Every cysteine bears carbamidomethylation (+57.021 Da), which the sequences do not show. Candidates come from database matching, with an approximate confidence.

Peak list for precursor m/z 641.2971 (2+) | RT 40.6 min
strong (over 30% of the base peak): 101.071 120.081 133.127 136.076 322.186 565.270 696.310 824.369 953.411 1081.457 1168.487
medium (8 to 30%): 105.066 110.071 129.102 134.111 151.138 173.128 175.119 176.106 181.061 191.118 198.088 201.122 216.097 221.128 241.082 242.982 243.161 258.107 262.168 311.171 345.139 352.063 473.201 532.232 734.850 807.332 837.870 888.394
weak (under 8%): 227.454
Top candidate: ISQEQMNEFR (confidence 99%)
Modifications: none
Molecular formula: C53H84N16O19S
Calculated mass: 1280.5819 Da
Mass error: -1.8 ppm
Bond coverage: 7 of 9
Measured neutral mass: 1280.580 Da
Residues whose order the peaks leave open: I1-S2, N7-E8
Fragment annotation:
101.071 → Imm-Q
120.081 → Imm-F
173.128 → a(2)
175.119 → y(1)
198.088 → SQ-H2O internal
201.122 → b(2)
216.097 → SQ internal
258.107 → QE internal
311.171 → b(3)-H2O
322.186 → y(2)
345.139 → SQE internal
473.201 → SQEQ internal
532.232 → y(8)-H2O++
565.270 → y(4)
696.310 → y(5)
824.369 → y(6)
953.411 → y(7)

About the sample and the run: Species: Homo sapiens. The fragmentation method was HCD.